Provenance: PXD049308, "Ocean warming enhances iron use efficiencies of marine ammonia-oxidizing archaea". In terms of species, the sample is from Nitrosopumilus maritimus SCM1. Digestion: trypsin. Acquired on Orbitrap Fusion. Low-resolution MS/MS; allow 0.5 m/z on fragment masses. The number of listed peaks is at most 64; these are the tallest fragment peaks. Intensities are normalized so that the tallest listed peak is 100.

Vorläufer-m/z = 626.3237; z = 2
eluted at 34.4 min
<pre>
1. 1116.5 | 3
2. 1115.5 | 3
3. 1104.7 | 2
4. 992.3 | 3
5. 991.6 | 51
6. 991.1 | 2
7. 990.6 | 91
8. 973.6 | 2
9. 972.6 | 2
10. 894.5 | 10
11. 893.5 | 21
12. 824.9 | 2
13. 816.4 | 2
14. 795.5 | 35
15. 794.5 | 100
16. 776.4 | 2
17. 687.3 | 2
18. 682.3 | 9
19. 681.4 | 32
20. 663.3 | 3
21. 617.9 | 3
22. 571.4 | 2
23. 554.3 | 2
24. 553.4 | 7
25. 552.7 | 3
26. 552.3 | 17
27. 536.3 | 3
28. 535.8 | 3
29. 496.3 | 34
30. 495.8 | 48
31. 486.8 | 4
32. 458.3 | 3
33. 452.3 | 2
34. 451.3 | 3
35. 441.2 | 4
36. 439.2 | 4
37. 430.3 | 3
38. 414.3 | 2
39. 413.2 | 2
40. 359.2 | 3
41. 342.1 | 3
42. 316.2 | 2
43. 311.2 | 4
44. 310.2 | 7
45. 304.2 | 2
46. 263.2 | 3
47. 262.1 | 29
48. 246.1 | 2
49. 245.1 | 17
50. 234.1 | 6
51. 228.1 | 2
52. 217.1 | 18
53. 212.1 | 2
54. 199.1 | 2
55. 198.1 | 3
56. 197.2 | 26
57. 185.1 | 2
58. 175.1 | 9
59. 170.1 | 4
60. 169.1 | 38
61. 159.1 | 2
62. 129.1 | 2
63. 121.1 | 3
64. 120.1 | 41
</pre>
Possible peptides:
#1 FNPVLETFER | confident
Mods: none
Elemental formula: C58H86N14O17
Calculated monoisotopic mass: 1250.6295 Da
Mass error: +2.6 ppm
Matched intensity: 61%
Backbone bonds with an ion: 9 of 9
Protein match: Copper resistance D domain protein (Nmar_1652, A9A1N3)
Precursor neutral mass: 1250.633 Da
Order not shown by the fragments: none
Peak identities:
* 175.1 = y1
* 234.1 = a2
* 245.1 = b2-NH3
* 262.1 = b2
* 304.2 = y2
* 342.1 = b3-NH3
* 359.2 = b3
* 430.3 = a4
* 441.2 = b4-NH3
* 451.3 = y3
* 458.3 = b4
* 486.8 = y8-H2O^2
* 495.8 = y8^2
* 552.3 = y4
* 552.7 = y9^2
* 571.4 = b5
* 663.3 = y5-H2O
* 681.4 = y5
* 682.3 = y5 isotope
* 776.4 = y6-H2O
* 794.5 = y6
* 795.5 = y6 isotope
* 893.5 = y7
* 894.5 = y7 isotope
* 972.6 = y8-H2O
* 990.6 = y8